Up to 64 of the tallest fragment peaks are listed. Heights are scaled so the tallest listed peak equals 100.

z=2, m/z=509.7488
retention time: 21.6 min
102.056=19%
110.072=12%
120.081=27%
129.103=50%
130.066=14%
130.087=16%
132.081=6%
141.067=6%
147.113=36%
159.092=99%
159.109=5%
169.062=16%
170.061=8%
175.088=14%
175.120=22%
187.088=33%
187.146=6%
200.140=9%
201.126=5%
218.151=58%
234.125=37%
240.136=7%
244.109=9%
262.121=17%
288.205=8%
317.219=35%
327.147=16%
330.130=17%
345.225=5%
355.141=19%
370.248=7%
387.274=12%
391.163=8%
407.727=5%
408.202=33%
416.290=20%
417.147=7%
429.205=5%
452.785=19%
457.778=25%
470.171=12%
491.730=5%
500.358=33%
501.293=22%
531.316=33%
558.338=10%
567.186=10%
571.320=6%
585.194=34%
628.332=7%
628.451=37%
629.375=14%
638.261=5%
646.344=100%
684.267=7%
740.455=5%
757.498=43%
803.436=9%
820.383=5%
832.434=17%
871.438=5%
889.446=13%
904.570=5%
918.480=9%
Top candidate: EGWDDVVAK 99%
Mods: none
Formula: C45H67N11O16
Monoisotopic mass: 1017.4767 Da
Share of listed intensity explained: 53%
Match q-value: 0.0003
Peak identities:
y(1)	147.113
y(2)	218.151
y(3)	317.219
y(4)	416.290
y(5)	531.316
y(6)	646.344
y(8)	889.446
y(1)-H2O	129.103
y(1)-NH3	130.087
y(2)-H2O	200.140
y(2)-NH3	201.126
y(6)-H2O	628.332
y(7)-NH3 2+	408.202
y(8)-H2O	871.438
b(2)-H2O	169.062
b(3)-H2O	355.141
b(4)-H2O	470.171
b(5)-H2O	585.194
b(6)-H2O	684.267
a(1)	102.056
GW internal	244.109
DDV internal	330.130
W immonium	159.092
Another precursor seems to contribute: NFEKLVLR (2+, m/z 509.81): y(1) 175.120, b(2) 262.121, y(2) 288.205, y(3) 387.274, b(3) 391.163, y(4) 500.358, y(5) 628.451, y(6) 757.498, y(7) 904.570

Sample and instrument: Sampled organism(s): Acididesulfobacillus acetoxydans. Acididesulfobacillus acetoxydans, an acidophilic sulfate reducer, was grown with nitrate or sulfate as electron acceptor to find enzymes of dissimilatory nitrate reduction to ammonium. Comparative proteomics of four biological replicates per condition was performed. The sample: strain: DSM 29876; material: cells; medium: anoxic basal medium with glycerol and yeast extract; time: mid-exponential phase; treatment: sulfate as electron acceptor (20 mM sulfate). Proteins were digested with trypsin. Which instrument and fragmentation? Orbitrap Exploris 480 and HCD.